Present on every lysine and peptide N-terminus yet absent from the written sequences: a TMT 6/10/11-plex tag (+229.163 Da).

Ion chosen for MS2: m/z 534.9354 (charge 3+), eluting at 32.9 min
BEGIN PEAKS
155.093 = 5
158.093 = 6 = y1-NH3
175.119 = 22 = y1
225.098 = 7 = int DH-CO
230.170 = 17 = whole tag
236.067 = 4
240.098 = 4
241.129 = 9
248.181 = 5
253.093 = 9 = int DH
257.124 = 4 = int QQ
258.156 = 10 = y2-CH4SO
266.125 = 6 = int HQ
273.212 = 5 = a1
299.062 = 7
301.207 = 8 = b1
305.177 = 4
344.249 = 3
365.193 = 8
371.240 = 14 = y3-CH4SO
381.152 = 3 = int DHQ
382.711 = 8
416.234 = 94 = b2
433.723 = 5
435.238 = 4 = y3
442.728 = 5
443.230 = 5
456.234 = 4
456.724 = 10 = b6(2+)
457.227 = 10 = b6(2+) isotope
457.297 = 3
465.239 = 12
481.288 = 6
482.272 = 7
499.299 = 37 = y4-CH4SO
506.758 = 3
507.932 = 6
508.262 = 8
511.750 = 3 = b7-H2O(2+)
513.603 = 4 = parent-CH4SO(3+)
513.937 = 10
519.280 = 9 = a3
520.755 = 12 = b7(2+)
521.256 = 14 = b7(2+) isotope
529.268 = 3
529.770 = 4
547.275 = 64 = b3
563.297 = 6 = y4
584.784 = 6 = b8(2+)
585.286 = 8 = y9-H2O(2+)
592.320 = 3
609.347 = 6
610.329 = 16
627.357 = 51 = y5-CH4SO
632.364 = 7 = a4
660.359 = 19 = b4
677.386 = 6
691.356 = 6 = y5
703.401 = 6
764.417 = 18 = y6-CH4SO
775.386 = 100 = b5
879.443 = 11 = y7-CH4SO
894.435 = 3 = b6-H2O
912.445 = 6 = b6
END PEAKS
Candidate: ADMIDHQQLM[Oxidation]R
Confidence in the match: secure, 99%
Modifications: oxidation on M10 | Theoretical neutral mass: 1601.7857 Da | Precursor error: -0.8 ppm | Explained intensity: 78% | Backbone bonds with an ion: 9 of 10 | Organism: Drosophila melanogaster

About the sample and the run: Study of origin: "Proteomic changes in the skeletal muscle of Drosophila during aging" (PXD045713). The sample under study is from Drosophila melanogaster. Conditions of this sample: run type: fraction series; strain: w1118; material: thorax (skeletal muscle), male; mixed conditions: age 1 week and 8 weeks; fraction: 14. Protease for the digest: trypsin. Fragmentation was carried out by HCD, with Orbitrap Fusion as the instrument.